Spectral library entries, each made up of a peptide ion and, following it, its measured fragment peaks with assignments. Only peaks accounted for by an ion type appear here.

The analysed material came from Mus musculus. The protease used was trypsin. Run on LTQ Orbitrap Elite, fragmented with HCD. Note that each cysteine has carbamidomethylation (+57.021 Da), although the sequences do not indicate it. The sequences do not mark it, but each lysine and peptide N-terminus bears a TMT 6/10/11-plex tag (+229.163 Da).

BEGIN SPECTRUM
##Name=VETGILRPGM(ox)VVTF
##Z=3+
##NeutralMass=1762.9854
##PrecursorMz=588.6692
"M/Z","Abundance","annotation"
"120.081","100","Imm-F"
"166.086","79","y1+"
"201.124","15","int(VT)"
"230.170","35","whole tag"
"249.125","8","y2-H2O+"
"267.134","51","y2+"
"301.243","13","a1+"
"302.120","9","int(PGM(ox))"
"329.239","18","b1+"
"458.279","9","b2+"
"499.815","25","b7++"
"559.330","9","b3+"
"576.849","43","b9++"
"616.348","31","b4+"
"650.371","58","b10++"
"699.909","9","b11++"
"729.439","21","b5+"
"842.525","11","b6+"
"981.596","12","b7-NH3+"
"982.604","12","b7-NH3+ iso1"
END SPECTRUM
Reliability: highly likely, 95%

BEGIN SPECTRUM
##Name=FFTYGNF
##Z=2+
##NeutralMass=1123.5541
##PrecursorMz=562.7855
"M/Z","Abundance","annotation"
"120.081","100","Imm-F"
"136.076","73","Imm-Y"
"166.086","15","y1+"
"230.170","64","whole tag"
"349.243","10","a1+"
"377.238","41","b1+"
"496.314","11","a2+"
"524.306","51","b2+"
"597.361","12","a3+"
"607.346","19","b3-H2O+"
"625.354","49","b3+"
END SPECTRUM
Reliability: almost certain, 99%

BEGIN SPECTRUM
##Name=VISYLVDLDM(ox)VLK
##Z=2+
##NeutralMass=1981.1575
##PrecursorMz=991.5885
"M/Z","Abundance","annotation"
"136.076","6","Imm-Y"
"201.124","3","int(IS)"
"229.119","3","int(DL)"
"230.171","100","whole tag"
"301.244","37","a1+"
"329.239","58","b1+"
"344.145","4","int(DLD)"
"346.176","5","int(ISY-H2O)"
"364.187","6","int(ISY)"
"376.276","29","y1+"
"414.329","6","a2+"
"442.323","25","b2+"
"489.361","18","y2+"
"501.363","5","a3+"
"511.342","9","b3-H2O+"
"529.356","35","b3+"
"588.428","7","y3+"
"664.424","14","a4+"
"671.465","17","y4-CH4SO+"
"674.410","10","b4-H2O+"
"692.419","29","b4+"
"777.504","5","a5+"
"786.490","5","y5-CH4SO+"
"805.505","25","b5+"
"899.573","6","y6-CH4SO+"
"904.572","9","b6+"
"959.583","4","precursor-CH4SO++"
"1014.604","5","y7-CH4SO+"
"1019.598","19","b7+"
"1247.720","8","b9+"
END SPECTRUM
Reliability: almost certain, 99%